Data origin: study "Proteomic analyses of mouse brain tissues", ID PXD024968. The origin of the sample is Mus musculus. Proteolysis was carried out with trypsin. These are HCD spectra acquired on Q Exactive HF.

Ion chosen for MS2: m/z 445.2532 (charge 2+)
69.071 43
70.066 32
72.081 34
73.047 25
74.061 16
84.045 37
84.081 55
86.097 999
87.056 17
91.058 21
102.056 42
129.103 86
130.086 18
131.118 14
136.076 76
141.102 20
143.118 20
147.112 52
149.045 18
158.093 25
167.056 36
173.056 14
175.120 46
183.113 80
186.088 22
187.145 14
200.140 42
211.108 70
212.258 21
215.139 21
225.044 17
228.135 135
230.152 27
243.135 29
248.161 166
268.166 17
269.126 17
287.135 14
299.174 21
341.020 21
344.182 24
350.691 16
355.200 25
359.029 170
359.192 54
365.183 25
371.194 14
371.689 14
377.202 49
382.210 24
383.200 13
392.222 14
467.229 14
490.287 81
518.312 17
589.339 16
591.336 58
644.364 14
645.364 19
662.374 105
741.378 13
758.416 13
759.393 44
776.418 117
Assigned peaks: 147.112 y1, 248.161 y2, 377.202 y3, 490.287 y4, 591.336 y5, 662.374 y6, 776.418 y7, 228.135 b2, 299.174 b3, 129.103 y1-H2O, 130.086 y1-NH3, 230.152 y2-H2O, 359.192 y3-H2O, 644.364 y6-H2O, 759.393 y7-NH3, 211.108 b2-NH3, 382.210 b4-H2O, 200.140 a2, 158.093 NA-CO internal, 186.088 NA internal, 187.145 TL-CO internal, 215.139 TL internal, 243.135 LE internal, 269.126 NAT-H2O internal, 287.135 NAT internal, 344.182 TLE internal, 74.061 immonium T, 84.045 immonium E-H2O, 84.081 immonium K-NH3, 86.097 immonium L/I, 87.056 immonium N, 102.056 immonium E
Call: INATLETK (prob. 99%)
Calculated monoisotopic mass: 888.4916 Da | Mass error: +0.2 ppm | Cleavages seen: 7 of 7 | Order not shown by the fragments: none